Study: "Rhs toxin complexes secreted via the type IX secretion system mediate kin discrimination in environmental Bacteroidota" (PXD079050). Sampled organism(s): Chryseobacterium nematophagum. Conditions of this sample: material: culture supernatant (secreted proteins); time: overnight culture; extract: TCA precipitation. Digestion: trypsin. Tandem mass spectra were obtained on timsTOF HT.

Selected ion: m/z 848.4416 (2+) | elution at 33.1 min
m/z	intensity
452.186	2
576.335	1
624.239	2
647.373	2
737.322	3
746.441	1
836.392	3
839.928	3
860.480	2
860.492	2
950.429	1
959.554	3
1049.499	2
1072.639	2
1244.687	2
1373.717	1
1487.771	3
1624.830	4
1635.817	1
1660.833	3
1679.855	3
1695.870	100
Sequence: AHNEGDIVNVASTAGLK (very strong)
Error: +5.8 ppm
Intensity explained: 94%
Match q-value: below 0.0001
Precursor neutral mass: 1694.869 Da
Order taken from the database: G5-D6, S12-K17
Peaks accounted for:
| m/z | ion |
|---|---|
| 452.186 | b4 |
| 576.335 | y6 |
| 624.239 | b6 |
| 647.373 | y7 |
| 737.322 | b7 |
| 746.441 | y8 |
| 836.392 | b8 |
| 839.928 | precursor-NH3^2+ |
| 860.480 | y9 |
| 950.429 | b9 |
| 959.554 | y10 |
| 1049.499 | b10 |
| 1072.639 | y11 |
| 1244.687 | y13 |
| 1373.717 | y14 |
| 1487.771 | y15 |
| 1624.830 | y16 |
| 1695.870 | precursor |